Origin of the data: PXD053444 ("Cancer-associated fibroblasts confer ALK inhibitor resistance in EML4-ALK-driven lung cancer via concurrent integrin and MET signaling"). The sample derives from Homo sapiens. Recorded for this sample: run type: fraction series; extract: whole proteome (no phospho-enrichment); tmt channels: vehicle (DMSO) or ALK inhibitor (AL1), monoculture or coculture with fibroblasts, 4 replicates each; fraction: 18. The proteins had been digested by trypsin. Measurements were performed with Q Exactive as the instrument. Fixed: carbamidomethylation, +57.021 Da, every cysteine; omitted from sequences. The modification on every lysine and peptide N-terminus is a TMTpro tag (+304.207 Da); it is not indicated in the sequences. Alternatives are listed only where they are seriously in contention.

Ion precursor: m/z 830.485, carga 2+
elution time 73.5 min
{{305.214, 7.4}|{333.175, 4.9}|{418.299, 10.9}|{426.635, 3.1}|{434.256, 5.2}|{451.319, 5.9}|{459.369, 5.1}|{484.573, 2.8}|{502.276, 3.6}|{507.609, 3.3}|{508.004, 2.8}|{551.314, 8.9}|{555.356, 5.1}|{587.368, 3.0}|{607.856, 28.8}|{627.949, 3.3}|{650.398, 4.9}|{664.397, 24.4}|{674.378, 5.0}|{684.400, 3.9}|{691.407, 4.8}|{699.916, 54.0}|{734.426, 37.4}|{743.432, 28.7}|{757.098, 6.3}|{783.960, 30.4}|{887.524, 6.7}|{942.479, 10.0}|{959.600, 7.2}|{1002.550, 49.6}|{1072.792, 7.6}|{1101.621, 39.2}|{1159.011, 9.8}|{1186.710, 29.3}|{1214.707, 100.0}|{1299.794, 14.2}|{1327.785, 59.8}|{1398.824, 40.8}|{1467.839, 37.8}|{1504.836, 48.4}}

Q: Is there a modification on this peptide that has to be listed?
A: No modifications to list.

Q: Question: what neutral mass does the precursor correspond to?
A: By the relation M = (m/z − 1.00728) × 2, M is 1658.955 Da.

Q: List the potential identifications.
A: ERTPVDVILASVG
P(correct): 99%
Other candidates: none found

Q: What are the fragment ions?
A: 1214.707 b8, 1327.785 b9, 699.916 b10^2+, 1002.550 b6, 1398.824 b10, 1101.621 b7, 1467.839 b11-H2O, 734.426 b11-H2O^2+, 783.960 b12-H2O^2+, 1186.710 a8, 607.856 b8^2+, 743.432 b11^2+, 664.397 b9^2+, 1299.794 a9, 551.314 b7^2+, 305.214 intact tag, 887.524 b5, 434.256 b1, 674.378 b3-NH3, 333.175 y4, 691.407 b3